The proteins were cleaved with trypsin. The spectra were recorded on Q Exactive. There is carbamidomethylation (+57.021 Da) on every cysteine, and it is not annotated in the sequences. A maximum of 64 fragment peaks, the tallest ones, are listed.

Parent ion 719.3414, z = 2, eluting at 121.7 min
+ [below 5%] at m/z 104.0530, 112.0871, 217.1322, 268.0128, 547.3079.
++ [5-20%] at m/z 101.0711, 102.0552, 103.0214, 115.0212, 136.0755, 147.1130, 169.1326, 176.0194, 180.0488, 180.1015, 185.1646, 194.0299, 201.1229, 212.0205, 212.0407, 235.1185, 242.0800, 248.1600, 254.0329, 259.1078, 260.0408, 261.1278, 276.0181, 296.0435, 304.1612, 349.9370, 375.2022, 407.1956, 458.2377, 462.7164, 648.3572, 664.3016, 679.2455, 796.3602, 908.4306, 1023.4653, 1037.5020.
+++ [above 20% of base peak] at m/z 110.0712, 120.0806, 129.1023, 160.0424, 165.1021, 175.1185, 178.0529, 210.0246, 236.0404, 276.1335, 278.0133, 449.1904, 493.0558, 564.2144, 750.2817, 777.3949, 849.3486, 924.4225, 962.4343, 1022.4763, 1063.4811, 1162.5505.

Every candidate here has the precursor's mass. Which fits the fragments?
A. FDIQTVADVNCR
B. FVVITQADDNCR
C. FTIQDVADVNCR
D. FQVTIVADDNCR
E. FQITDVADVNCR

Which one? D, FQVTIVADDNCR.

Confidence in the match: very high, 99%
Peak labels: b2 at 276.1335 | imm. F at 120.0806 | y7 at 849.3486 | y9 at 1063.4811 | y10 at 1162.5505 | y6 at 750.2817 | y3 at 449.1904 | y8 at 962.4343 | y4 at 564.2144 | y1 at 175.1185 | b2-NH3 at 259.1078 | imm. Q at 101.0711 | b3 at 375.2022 | b4-H2O at 458.2377 | y5 at 679.2455 | imm. R-NH3 at 112.0871